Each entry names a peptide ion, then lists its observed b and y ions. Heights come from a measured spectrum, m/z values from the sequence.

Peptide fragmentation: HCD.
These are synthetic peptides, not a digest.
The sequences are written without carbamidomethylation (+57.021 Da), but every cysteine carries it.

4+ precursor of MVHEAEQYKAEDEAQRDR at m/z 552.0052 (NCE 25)
387.696	25	y6 2+
545.250	25	y9 2+
546.589	12	y13 3+
613.282	38	y15 3+
658.968	100	y16 3+
691.991	25	y17 3+

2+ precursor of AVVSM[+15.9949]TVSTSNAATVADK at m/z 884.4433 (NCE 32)
147.113	8	y1
171.113	37	b2
262.140	15	y2
270.181	15	b3
333.177	28	y3
357.213	8	b4
432.245	17	y4
504.249	3	b5
533.293	26	y5
604.330	17	y6
605.296	7	b6
675.367	12	y7
704.365	4	b7
706.340	1	y14 2+
749.856	1	y15 2+
789.410	11	y8
876.442	23	y9
977.490	28	y10
1064.522	100	y11
1163.590	29	y12
1264.638	34	y13
1411.673	5	y14
1435.710	2	b15
1498.705	8	y15
1597.774	1	y16

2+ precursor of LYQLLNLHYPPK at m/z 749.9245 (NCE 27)
147.113	6	y1
244.166	16	y2
277.155	19	b2
341.218	100	y3
405.213	40	b3
491.279	2	y8 2+
504.282	18	y4
518.297	13	b4
547.821	1	y9 2+
579.819	1	b9 2+
611.851	20	y10 2+
631.381	5	b5
641.341	16	y5
693.382	17	y11 2+
745.424	3	b6
754.425	18	y6
858.508	4	b7
868.468	31	y7
981.552	32	y8
995.567	10	b8
1094.636	31	y9
1158.631	30	b9
1222.694	17	y10
1255.683	2	b10
1385.758	1	y11

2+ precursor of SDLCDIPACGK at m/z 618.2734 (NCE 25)
203.066	8	b2
204.134	7	y2
316.150	14	b3
364.165	8	y3
435.202	4	y4
460.702	12	y8 2+
476.181	7	b4
517.244	23	y9 2+
532.255	100	y5
591.208	18	b5
645.339	16	y6
704.292	14	b6
760.366	40	y7
920.396	38	y8
1032.412	2	b9
1033.480	6	y9

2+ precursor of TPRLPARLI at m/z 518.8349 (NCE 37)
132.102	22	y1
199.108	7	b2
245.186	9	y2
283.176	4	b5 2+
355.209	8	b3
396.746	25	b7 2+
419.785	9	y7 2+
468.311	34	y8 2+
472.324	5	y4
569.377	100	y5
636.383	12	b6
682.461	51	y6

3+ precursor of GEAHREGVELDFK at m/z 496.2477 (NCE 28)
147.113	13	y1
187.071	15	b2
258.108	2	b3
276.138	2	b5 2+
294.181	69	y2
340.659	2	b6 2+
369.170	4	b7 2+
395.167	3	b4
409.208	2	y3
418.704	7	b8 2+
468.737	7	y8 2+
483.225	21	b9 2+
522.292	3	y4
539.767	7	b10 2+
546.788	8	y9 2+
551.268	2	b5
597.281	100	b11 2+
615.317	18	y10 2+
650.836	39	y11 2+
651.335	30	y5
670.815	3	b12 2+
680.311	3	b6
737.333	2	b7
807.425	1	y7
836.401	3	b8
936.467	5	y8
965.444	2	b9
1193.555	2	b11

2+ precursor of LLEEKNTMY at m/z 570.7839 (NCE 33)
182.081	100	y1
227.175	93	b2
313.122	20	y2
356.218	15	b3
414.727	6	b7 2+
485.261	9	b4
528.212	3	y4
613.356	6	b5
656.307	36	y5
727.398	17	b6
785.350	32	y6
828.446	65	b7
914.392	96	y7
959.487	16	b8
1027.476	26	y8

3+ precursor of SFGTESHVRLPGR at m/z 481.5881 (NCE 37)
175.119	10	y1
235.108	5	b2
292.129	2	b3
329.193	8	y3
349.227	2	y6 2+
417.756	4	y7 2+
442.277	7	y4
461.272	19	y8 2+
525.794	10	y9 2+
576.318	13	y10 2+
604.828	100	y11 2+
678.363	4	y12 2+

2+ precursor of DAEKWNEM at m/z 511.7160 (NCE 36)
150.058	100	y1
187.071	53	b2
279.101	4	y2
316.114	9	b3
372.669	3	b6 2+
393.144	1	y3
437.190	3	b7 2+
579.223	3	y4
630.288	6	b5
707.318	8	y5
744.331	10	b6
836.361	8	y6
873.374	5	b7

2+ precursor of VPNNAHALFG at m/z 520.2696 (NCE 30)
197.128	8	b2
223.108	64	y2
311.171	2	b3
317.159	27	b6 2+
336.192	5	y3
352.677	76	b7 2+
407.229	1	y4
409.219	43	b8 2+
425.214	3	b4
470.735	100	y9 2+
482.754	8	b9 2+
496.251	3	b5
544.288	6	y5
615.325	2	y6
633.310	10	b6
704.347	28	b7
729.368	4	y7
817.432	23	b8
843.411	15	y8
940.464	16	y9

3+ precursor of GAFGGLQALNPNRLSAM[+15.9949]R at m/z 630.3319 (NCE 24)
129.066	3	b2
276.134	8	b3
333.156	6	b4
375.208	3	y6 2+
390.177	3	b5
480.756	11	y8 2+
503.261	9	b6
537.777	21	y9 2+
594.319	20	y10 2+
629.838	57	y11 2+
631.320	4	b7
693.867	67	y12 2+
702.357	3	b8
750.409	19	y13 2+
778.920	47	y14 2+
807.431	100	y15 2+
815.441	5	b9
880.965	24	y16 2+
929.484	1	b10

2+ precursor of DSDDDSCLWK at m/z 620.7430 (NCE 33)
147.113	77	y1
203.066	64	b2
318.093	17	b3
333.192	100	y2
433.120	15	b4
446.276	26	y3
548.147	5	b5
606.307	27	y4
693.339	67	y5
808.366	60	y6
923.393	69	y7
1038.420	78	y8
1125.452	5	y9